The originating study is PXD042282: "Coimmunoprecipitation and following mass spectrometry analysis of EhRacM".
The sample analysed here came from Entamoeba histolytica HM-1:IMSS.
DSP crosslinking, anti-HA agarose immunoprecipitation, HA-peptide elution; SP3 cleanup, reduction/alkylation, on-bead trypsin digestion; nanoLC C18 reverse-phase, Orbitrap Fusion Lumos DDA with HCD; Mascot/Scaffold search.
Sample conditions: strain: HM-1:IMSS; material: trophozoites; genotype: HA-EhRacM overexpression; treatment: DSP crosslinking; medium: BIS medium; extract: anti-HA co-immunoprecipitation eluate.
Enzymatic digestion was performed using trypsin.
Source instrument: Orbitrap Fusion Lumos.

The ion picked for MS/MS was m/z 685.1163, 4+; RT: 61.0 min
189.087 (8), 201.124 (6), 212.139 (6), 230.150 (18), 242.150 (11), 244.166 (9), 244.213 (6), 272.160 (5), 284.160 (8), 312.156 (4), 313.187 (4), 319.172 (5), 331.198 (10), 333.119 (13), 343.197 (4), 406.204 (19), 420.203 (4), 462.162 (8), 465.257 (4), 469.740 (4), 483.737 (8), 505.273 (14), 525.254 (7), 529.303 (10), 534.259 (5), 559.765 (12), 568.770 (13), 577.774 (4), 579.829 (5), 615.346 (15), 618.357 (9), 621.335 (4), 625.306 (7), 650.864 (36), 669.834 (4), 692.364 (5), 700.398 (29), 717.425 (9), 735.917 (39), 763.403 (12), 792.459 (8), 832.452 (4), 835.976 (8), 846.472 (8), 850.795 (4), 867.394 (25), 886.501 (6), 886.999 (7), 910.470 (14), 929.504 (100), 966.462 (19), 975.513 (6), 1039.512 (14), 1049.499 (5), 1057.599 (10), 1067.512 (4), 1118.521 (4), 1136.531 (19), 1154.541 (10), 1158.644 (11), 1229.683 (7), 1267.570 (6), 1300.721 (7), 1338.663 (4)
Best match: STLEGHNGAVTSIAVAATKPDVLVSGSR
Confidence in the match: confident
Chemical formula: C116H197N35O41; Precursor mass error: -1.7 ppm; Bond coverage: 18 of 27; Neutral mass: 2736.436 Da
Annotated peaks: b2 189.087, internal-VT 201.124, internal-TK-H2O 212.139, internal-TK 230.150, internal-AVA 242.150, internal-AVT 272.160, b3-H2O 284.160, internal-PDV 312.156, internal-AVAA 313.187, y3 319.172, internal-VAAT 343.197, y4 406.204, y9++ 465.257, b10++ 483.737, y5 505.273, b11-H2O++ 525.254, y10++ 529.303, b11++ 534.259, b12-H2O++ 568.770, b12++ 577.774, y11++ 579.829, y12++ 615.346, y6 618.357, y13++ 650.864, b14++ 669.834, y14++ 700.398, y7 717.425, y15++ 735.917, y16++ 792.459, y8 832.452, y17++ 835.976, b9 867.394, y18++ 886.501, y18++ M+1 886.999, y9 929.504, b10 966.462, a11 1039.512, b11-H2O 1049.499, y10 1057.599, b11 1067.512, b12-H2O 1136.531, b12 1154.541, y11 1158.644, y12 1229.683, y13 1300.721, b14 1338.663